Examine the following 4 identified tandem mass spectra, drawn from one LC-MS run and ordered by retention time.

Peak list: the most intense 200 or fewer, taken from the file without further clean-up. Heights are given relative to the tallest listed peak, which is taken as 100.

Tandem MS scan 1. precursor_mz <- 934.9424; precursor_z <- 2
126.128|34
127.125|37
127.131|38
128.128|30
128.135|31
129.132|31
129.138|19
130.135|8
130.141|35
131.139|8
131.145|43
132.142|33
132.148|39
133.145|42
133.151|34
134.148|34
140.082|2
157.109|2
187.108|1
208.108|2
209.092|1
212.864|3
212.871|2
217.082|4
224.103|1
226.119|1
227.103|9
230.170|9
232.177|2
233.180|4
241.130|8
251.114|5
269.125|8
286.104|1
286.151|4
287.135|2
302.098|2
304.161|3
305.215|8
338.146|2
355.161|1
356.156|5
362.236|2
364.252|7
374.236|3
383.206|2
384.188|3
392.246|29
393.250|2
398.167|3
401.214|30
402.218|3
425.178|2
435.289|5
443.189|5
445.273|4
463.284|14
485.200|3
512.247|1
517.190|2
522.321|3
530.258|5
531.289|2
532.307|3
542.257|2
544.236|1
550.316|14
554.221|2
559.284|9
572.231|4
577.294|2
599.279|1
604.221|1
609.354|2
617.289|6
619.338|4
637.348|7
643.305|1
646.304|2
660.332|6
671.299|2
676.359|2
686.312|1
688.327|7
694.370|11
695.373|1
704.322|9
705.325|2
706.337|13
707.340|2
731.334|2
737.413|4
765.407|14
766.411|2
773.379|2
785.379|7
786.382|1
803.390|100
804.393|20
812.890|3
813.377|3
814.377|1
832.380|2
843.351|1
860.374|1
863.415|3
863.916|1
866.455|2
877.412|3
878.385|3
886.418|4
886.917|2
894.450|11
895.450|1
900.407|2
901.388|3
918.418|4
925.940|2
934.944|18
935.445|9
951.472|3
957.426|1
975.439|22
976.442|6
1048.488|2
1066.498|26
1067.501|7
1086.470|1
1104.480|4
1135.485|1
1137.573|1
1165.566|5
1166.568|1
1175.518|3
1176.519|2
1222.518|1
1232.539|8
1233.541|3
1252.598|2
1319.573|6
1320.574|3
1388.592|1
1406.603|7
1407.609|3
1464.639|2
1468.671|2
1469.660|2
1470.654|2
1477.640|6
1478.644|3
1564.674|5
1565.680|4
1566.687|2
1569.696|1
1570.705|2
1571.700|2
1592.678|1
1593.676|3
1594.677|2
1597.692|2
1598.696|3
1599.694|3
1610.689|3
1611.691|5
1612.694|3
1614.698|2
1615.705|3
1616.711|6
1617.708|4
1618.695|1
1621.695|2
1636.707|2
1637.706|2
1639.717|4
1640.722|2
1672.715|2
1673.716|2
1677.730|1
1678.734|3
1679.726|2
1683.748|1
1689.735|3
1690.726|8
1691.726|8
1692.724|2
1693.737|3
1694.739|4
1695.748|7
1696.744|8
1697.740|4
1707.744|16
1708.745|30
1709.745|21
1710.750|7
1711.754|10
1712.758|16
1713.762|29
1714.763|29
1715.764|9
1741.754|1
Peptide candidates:
- (tmtpro)-SASSGAEGDVSSEREP (confidence 99%)
Bonds covered: 15 of 15 | Protein's organism: Rattus norvegicus
Interpreted peaks:
401.214	y3
530.258	y4
617.289	y5
704.322	y6
803.390	y7
918.418	y8
975.439	y9
1104.480	y10
1175.518	y11
1232.539	y12
1319.573	y13
1406.603	y14
1477.640	y15
392.246	b1
463.284	b2
550.316	b3
637.348	b4
694.370	b5
765.407	b6
894.450	b7
951.472	b8
1066.498	b9
1165.566	b10
1252.598	b11
1468.671	b13
812.890	b14++
877.412	b15++
227.103	y2-H2O
383.206	y3-H2O
384.188	y3-NH3
512.247	y4-H2O
599.279	y5-H2O
686.312	y6-H2O
785.379	y7-H2O
900.407	y8-H2O
901.388	y8-NH3
957.426	y9-H2O
1086.470	y10-H2O
544.236	y10-NH3++
1388.592	y14-H2O
445.273	b2-H2O
532.307	b3-H2O
619.338	b4-H2O
676.359	b5-H2O
1048.488	b9-H2O
364.252	a1
435.289	a2
522.321	a3
609.354	a4
737.413	a6
866.455	a7
1137.573	a10
925.940	prec-H2O++
934.944	prec++
187.108	internal VS
217.082	internal SE
286.151	internal ER
302.098	internal EGD
305.215	whole tag
126.128	reporter
127.125	reporter
127.131	reporter
128.128	reporter
128.135	reporter
129.132	reporter
129.138	reporter
130.135	reporter
130.141	reporter
131.139	reporter
131.145	reporter
132.142	reporter
132.148	reporter
133.145	reporter
133.151	reporter
134.148	reporter
393.250	b1 isotope
402.218	y3 isotope
695.373	b5 isotope
705.325	y6 isotope
766.411	b6 isotope
786.382	y7-H2O isotope
804.393	y7 isotope
895.450	b7 isotope
935.445	prec++ isotope
976.442	y9 isotope
1067.501	b9 isotope
1166.568	b10 isotope
1176.519	y11 isotope
1233.541	y12 isotope
1320.574	y13 isotope
1407.609	y14 isotope
1478.644	y15 isotope

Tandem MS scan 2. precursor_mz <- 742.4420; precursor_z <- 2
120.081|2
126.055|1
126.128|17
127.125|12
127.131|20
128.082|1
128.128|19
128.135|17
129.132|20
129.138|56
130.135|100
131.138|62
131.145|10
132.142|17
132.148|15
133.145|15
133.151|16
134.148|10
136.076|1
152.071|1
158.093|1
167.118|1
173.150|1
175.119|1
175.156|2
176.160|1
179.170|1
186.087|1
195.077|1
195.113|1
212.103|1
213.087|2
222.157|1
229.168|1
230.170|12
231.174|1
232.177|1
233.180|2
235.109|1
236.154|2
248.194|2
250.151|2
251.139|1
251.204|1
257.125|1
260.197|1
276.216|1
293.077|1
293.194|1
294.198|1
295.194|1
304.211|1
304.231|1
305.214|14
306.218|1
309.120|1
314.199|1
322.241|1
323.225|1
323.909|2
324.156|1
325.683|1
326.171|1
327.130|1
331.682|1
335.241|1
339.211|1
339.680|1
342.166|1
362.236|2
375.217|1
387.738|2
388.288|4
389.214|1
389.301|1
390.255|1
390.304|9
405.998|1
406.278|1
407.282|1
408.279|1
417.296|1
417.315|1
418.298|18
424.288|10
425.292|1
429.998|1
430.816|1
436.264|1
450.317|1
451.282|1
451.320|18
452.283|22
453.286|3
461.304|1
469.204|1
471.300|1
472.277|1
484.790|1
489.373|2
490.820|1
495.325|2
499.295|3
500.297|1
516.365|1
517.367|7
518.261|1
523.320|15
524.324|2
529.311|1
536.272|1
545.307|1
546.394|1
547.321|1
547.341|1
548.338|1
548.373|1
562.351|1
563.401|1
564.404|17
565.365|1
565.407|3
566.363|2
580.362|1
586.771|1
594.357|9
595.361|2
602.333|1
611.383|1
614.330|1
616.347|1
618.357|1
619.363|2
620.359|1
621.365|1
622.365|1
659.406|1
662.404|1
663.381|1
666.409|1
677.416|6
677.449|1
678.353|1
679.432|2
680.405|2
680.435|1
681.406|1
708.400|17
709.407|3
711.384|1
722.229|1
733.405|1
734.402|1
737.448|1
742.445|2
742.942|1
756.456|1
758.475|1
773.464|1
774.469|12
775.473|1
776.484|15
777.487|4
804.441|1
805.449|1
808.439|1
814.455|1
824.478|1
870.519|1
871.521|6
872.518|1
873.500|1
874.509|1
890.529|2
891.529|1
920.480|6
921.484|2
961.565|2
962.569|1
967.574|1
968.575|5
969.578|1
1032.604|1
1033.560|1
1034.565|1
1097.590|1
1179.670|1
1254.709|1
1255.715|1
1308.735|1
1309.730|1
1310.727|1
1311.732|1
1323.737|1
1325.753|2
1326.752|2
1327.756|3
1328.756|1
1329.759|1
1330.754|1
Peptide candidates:
- (tmtpro)-FAANPDLK(tmtpro) (confidence 99%)
Bonds covered: 7 of 7 | Protein's organism: Rattus norvegicus
Interpreted peaks:
451.320	y1
564.404	y2
679.432	y3
776.484	y4
890.529	y5
961.565	y6
1032.604	y7
452.283	b1
523.320	b2
594.357	b3
708.400	b4
805.449	b5
920.480	b6
1033.560	b7
546.394	y2-H2O
662.404	y3-NH3
758.475	y4-H2O
873.500	y5-NH3
472.277	y6-H2O++
424.288	a1
495.325	a2
566.363	a3
680.405	a4
742.445	prec++
158.093	internal AN-CO
186.087	internal AN
212.103	internal NP
213.087	internal PD
257.125	internal AAN
326.171	internal PDL
327.130	internal NPD
120.081	imm. F
305.214	whole tag
126.128	reporter
127.125	reporter
127.131	reporter
128.128	reporter
128.135	reporter
129.132	reporter
129.138	reporter
130.135	reporter
131.138	reporter
131.145	reporter
132.142	reporter
132.148	reporter
133.145	reporter
133.151	reporter
134.148	reporter
306.218	whole tag isotope
425.292	a1 isotope
453.286	b1 isotope
524.324	b2 isotope
565.407	y2 isotope
595.361	b3 isotope
680.435	y3 isotope
681.406	a4 isotope
709.407	b4 isotope
742.942	prec++ isotope
777.487	y4 isotope
874.509	y5-NH3 isotope
891.529	y5 isotope
921.484	b6 isotope
962.569	y6 isotope
1034.565	b7 isotope

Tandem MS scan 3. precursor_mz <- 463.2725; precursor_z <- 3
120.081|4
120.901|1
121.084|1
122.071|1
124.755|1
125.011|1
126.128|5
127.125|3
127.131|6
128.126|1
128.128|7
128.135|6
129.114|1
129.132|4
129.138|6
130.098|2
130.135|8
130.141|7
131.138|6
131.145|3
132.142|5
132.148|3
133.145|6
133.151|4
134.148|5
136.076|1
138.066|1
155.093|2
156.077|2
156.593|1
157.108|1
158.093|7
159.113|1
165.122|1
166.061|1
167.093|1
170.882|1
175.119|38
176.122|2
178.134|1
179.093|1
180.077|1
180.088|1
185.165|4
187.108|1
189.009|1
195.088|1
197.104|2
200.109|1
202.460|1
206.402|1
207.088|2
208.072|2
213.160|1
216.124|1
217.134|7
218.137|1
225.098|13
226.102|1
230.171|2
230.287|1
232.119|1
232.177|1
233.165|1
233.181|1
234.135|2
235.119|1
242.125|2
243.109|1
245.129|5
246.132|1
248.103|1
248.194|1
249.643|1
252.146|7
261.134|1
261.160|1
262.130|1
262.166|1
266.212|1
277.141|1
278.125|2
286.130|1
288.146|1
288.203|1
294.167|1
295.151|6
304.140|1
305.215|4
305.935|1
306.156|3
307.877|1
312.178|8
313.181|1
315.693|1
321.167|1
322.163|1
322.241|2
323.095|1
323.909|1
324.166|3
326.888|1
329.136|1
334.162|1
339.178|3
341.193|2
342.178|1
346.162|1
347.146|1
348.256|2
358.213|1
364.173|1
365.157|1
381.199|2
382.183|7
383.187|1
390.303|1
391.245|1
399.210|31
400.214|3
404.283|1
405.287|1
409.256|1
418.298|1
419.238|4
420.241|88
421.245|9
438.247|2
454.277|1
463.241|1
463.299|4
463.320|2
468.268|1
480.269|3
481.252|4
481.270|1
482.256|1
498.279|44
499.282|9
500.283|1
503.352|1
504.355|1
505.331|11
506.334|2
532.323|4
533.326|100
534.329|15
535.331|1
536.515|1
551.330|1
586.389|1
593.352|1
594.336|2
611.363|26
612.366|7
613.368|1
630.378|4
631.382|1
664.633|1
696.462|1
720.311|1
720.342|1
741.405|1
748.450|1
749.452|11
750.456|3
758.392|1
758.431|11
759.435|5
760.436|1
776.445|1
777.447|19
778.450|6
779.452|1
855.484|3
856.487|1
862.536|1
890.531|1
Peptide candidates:
- (tmtpro)-DLPFIVSHR (confidence 99%)
Bonds covered: 8 of 8 | Protein's organism: Rattus norvegicus
Interpreted peaks:
175.119	y1
312.178	y2
156.593	y2++
399.210	y3
200.109	y3++
498.279	y4
249.643	y4++
611.363	y5
758.431	y6
855.484	y7
420.241	b1
533.326	b2
630.378	b3
777.447	b4
890.531	b5
157.108	y1-H2O
158.093	y1-NH3
294.167	y2-H2O
295.151	y2-NH3
381.199	y3-H2O
382.183	y3-NH3
480.269	y4-H2O
481.252	y4-NH3
593.352	y5-H2O
594.336	y5-NH3
741.405	y6-NH3
419.238	y7-H2O++
505.331	a2
749.452	a4
862.536	a5
159.113	internal VS-CO
185.165	internal IV-CO
187.108	internal VS
197.104	internal SH-CO
207.088	internal SH-H2O
213.160	internal IV
217.134	internal PF-CO
225.098	internal SH
233.165	internal FI-CO
245.129	internal PF
261.160	internal FI
306.156	internal VSH-H2O
324.166	internal VSH
358.213	internal LPF
120.081	imm. F
129.114	imm. R
305.215	whole tag
126.128	reporter
127.125	reporter
127.131	reporter
128.126	reporter
128.128	reporter
128.135	reporter
129.132	reporter
129.138	reporter
130.135	reporter
130.141	reporter
131.138	reporter
131.145	reporter
132.142	reporter
132.148	reporter
133.145	reporter
133.151	reporter
134.148	reporter
121.084	imm. F isotope
176.122	y1 isotope
218.137	internal PF-CO isotope
226.102	internal SH isotope
246.132	internal PF isotope
313.181	y2 isotope
383.187	y3-NH3 isotope
400.214	y3 isotope
421.245	b1 isotope
481.270	y4-H2O isotope
482.256	y4-NH3 isotope
499.282	y4 isotope
500.283	y4 2nd isotope
506.334	a2 isotope
534.329	b2 isotope
535.331	b2 2nd isotope
612.366	y5 isotope
613.368	y5 2nd isotope
631.382	b3 isotope
750.456	a4 isotope
759.435	y6 isotope
760.436	y6 2nd isotope
778.450	b4 isotope
779.452	b4 2nd isotope
856.487	y7 isotope

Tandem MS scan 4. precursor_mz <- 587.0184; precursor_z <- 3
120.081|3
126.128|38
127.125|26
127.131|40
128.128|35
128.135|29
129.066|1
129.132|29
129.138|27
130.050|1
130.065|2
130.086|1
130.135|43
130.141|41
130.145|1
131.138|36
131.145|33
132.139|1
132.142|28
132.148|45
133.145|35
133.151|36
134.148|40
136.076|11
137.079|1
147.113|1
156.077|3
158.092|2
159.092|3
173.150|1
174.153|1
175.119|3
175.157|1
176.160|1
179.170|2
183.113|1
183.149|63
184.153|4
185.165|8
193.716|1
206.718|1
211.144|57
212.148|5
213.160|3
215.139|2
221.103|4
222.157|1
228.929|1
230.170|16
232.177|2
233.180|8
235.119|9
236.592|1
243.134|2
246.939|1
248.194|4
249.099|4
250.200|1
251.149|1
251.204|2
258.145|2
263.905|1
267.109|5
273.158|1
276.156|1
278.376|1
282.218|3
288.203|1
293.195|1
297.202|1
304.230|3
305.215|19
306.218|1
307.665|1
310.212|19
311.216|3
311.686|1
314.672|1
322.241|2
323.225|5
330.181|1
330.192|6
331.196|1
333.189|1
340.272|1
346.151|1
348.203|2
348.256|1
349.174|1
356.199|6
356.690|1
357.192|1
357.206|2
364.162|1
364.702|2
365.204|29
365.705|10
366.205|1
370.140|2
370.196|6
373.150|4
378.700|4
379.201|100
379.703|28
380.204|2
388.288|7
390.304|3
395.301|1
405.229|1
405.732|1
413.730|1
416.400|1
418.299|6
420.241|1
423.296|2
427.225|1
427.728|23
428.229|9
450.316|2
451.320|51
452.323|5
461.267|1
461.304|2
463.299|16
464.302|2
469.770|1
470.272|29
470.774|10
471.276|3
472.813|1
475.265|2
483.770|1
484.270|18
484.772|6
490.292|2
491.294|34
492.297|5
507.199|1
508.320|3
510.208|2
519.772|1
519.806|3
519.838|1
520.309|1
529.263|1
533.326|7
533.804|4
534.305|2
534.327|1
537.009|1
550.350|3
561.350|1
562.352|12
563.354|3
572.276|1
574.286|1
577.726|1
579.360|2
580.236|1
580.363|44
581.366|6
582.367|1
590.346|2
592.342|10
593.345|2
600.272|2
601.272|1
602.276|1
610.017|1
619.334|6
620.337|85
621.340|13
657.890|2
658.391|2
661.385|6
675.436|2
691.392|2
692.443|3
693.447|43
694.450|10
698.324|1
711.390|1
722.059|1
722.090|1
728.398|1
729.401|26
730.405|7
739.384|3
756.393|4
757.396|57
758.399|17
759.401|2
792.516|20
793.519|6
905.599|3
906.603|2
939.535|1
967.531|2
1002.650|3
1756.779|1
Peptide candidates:
- (tmtpro)-WEHPLVIEK(tmtpro) (confidence 99%)
Bonds covered: 8 of 8 | Protein's organism: Rattus norvegicus
Interpreted peaks:
451.320	y1
580.363	y2
693.447	y3
792.516	y4
905.599	y5
1002.650	y6
491.294	b1
620.337	b2
757.396	b3
379.201	b3++
427.728	b4++
967.531	b5
484.270	b5++
533.804	b6++
590.346	b7++
562.352	y2-H2O
675.436	y3-H2O
561.350	y7-H2O++
739.384	b3-H2O
370.196	b3-H2O++
475.265	b5-H2O++
463.299	a1
592.342	a2
729.401	a3
939.535	a5
183.149	internal PL-CO
185.165	internal LV-CO
211.144	internal PL
213.160	internal LV
215.139	internal IE-CO
235.119	internal HP
243.134	internal IE
249.099	internal EH-H2O
267.109	internal EH
310.212	internal PLV
346.151	internal EHP-H2O
348.203	internal HPL
364.162	internal EHP
423.296	internal PLVI
159.092	imm. W
305.215	whole tag
126.128	reporter
127.125	reporter
127.131	reporter
128.128	reporter
128.135	reporter
129.132	reporter
129.138	reporter
130.135	reporter
130.141	reporter
130.145	reporter
131.138	reporter
131.145	reporter
132.139	reporter
132.142	reporter
132.148	reporter
133.145	reporter
133.151	reporter
134.148	reporter
184.153	internal PL-CO isotope
212.148	internal PL isotope
306.218	whole tag isotope
311.216	internal PLV isotope
379.703	b3++ isotope
380.204	b3++ 2nd isotope
428.229	b4++ isotope
452.323	y1 isotope
464.302	a1 isotope
484.772	b5++ isotope
492.297	b1 isotope
534.305	b6++ isotope
563.354	y2-H2O isotope
581.366	y2 isotope
582.367	y2 2nd isotope
593.345	a2 isotope
621.340	b2 isotope
694.450	y3 isotope
730.405	a3 isotope
758.399	b3 isotope
759.401	b3 2nd isotope
793.519	y4 isotope
906.603	y5 isotope

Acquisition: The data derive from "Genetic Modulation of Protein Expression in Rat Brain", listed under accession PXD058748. Taxon: Rattus norvegicus. The sample: material: whole brain. Digested with trypsin. MS instrument: Orbitrap Fusion | fragmentation: HCD.